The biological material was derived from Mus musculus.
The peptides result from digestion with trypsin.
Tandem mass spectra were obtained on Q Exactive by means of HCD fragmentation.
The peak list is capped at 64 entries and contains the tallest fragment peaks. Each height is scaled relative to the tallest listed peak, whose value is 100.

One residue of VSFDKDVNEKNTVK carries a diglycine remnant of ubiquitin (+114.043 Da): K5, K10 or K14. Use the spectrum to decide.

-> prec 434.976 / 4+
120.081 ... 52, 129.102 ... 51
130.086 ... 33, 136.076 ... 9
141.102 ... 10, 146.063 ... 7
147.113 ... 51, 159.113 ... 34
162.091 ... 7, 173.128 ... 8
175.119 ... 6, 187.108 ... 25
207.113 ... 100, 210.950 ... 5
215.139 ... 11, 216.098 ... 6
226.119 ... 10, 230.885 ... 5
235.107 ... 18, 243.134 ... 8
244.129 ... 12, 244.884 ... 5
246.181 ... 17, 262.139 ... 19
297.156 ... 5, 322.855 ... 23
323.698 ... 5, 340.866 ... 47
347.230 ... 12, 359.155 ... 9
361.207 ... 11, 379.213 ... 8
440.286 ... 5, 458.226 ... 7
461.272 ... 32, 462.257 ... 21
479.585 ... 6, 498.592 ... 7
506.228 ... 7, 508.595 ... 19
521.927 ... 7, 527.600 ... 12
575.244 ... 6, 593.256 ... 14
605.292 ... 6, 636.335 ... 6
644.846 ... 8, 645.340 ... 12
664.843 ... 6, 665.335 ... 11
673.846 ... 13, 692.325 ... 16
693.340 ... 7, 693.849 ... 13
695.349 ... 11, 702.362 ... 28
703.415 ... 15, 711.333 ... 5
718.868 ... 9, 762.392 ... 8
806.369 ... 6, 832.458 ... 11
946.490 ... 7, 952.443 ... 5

site: K10 | peptide: VSFDKDVNEK[GG]NTVK. K10 accounts for y1 at 147.113, y2 at 246.181 and y3 at 347.230, which K14 cannot do. K10 accounts for b6 at 692.325, y5 at 703.415 and y7 at 946.490, which K5 cannot do.

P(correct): 0.98
Peak labels:
147.113 y1 +K
246.181 y2 +V
347.230 y3 +T
461.272 y4 +N
703.415 y5 +K[GG]
832.458 y6 +E
946.490 y7 +N
644.846 y10^2+ +KDV
702.362 y11^2+ +D
187.108 b2 +VS
692.325 b6
129.102 y1-H2O
130.086 y1-NH3
636.335 y10-NH3^2+
693.849 y11-NH3^2+
159.113 a2
359.155 internal DKD
458.226 internal DKDV
506.228 internal FDKD
120.081 imm F